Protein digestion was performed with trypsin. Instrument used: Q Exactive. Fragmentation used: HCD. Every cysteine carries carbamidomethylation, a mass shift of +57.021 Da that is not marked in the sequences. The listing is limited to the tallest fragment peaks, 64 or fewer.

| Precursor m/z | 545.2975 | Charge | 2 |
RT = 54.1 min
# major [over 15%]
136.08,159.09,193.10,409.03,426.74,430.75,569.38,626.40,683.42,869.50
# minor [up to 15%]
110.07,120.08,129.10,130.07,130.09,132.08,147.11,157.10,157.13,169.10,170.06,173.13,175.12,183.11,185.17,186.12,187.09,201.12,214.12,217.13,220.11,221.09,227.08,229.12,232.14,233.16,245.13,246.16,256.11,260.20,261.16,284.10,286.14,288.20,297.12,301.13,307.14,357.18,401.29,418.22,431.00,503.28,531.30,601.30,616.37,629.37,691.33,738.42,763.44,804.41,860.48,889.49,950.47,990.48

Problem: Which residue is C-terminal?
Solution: R, arginine.

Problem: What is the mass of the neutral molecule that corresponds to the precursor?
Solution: The neutral mass is 1088.580 Da, from (m/z − 1.00728) × 2.

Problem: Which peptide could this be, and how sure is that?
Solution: GYWGGPAILR (confidence 99%)

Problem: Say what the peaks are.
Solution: {"imm W": 159.09, "y7": 683.42, "a2": 193.10, "imm Y": 136.08, "y8-NH3++": 426.74, "y6": 626.40, "y8": 869.50, "y5": 569.38, "y1": 175.12, "y2": 288.20, "b2": 221.09, "internal-WGG": 301.13, "y3": 401.29, "internal-PA": 169.10}

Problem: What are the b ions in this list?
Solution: b2.

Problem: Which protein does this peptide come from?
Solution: FAD/NAD(P)-binding domain-containing protein (CBLIF, A0ABI7X8H4), residues 510 to 519.

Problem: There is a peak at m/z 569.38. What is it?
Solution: You are looking at y5 at m/z 569.38, which corresponds to the last 5 residues (PAILR), charge 1+.